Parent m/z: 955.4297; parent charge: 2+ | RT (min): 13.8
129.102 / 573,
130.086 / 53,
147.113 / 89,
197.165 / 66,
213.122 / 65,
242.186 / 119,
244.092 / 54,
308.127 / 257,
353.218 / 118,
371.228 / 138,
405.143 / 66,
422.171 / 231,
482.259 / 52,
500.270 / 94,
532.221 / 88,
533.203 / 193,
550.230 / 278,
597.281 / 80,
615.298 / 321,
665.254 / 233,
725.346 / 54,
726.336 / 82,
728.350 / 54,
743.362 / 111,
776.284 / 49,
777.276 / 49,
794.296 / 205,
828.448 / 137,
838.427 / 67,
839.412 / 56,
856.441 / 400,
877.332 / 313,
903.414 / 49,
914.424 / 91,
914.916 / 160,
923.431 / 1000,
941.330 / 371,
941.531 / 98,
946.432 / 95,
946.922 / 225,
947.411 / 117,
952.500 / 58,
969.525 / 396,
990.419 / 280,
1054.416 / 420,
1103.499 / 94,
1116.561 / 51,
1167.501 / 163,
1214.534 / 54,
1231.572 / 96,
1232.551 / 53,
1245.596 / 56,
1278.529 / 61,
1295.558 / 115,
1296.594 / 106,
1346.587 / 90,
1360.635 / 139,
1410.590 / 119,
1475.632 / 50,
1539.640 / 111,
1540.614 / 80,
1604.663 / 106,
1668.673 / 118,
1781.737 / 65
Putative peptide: KLEEDQIIM[+15.9949]EDQNC[+58.0055]K [90%]
Species: Mus musculus
Ions assigned: precursor-CH4SO++ = 923.431; y1-H2O = 129.102; y8 = 1054.416; b7 = 856.441; b8 = 969.525; y7 = 941.330; b5 = 615.298; y7-CH4SO = 877.332; y8-CH4SO = 990.419; y4 = 550.230; y2 = 308.127; y5 = 665.254; y3 = 422.171; precursor-NH3++ = 946.922; y6 = 794.296; y4-NH3 = 533.203; y9 = 1167.501; b11 = 1360.635; b3 = 371.228; a7 = 828.448; b2 = 242.186; y11 = 1410.590; b3-H2O = 353.218; y13 = 1668.673; y10 = 1295.558; y12 = 1539.640; b6 = 743.362; y13-CH4SO = 1604.663; a8 = 941.531; precursor-H2O++ = 946.432; b4 = 500.270; y9-CH4SO = 1103.499; y11-CH4SO = 1346.587; y1 = 147.113; y4-H2O = 532.221; b6-NH3 = 726.336; b5-H2O = 597.281; b7-H2O = 838.427; y3-NH3 = 405.143; y14 = 1781.737; y10-NH3 = 1278.529; b8-NH3 = 952.500; b10 = 1245.596; b7-NH3 = 839.412; int(DQ) = 244.092; b6-H2O = 725.346; y1-NH3 = 130.086; b4-H2O = 482.259; b9 = 1116.561; y12-CH4SO = 1475.632; y6-NH3 = 777.276; y6-H2O = 776.284

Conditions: Taxonomy: Mus musculus. Sample details: material: bone marrow-derived macrophages; genotype: Asc knockout; treatment: LPS plus ATP; dose: LPS 500 ng/mL, ATP 5 mM; extract: anti-ASC immunoprecipitation. The proteins were cleaved with trypsin. Instrument: Q Exactive HF; fragmentation: HCD.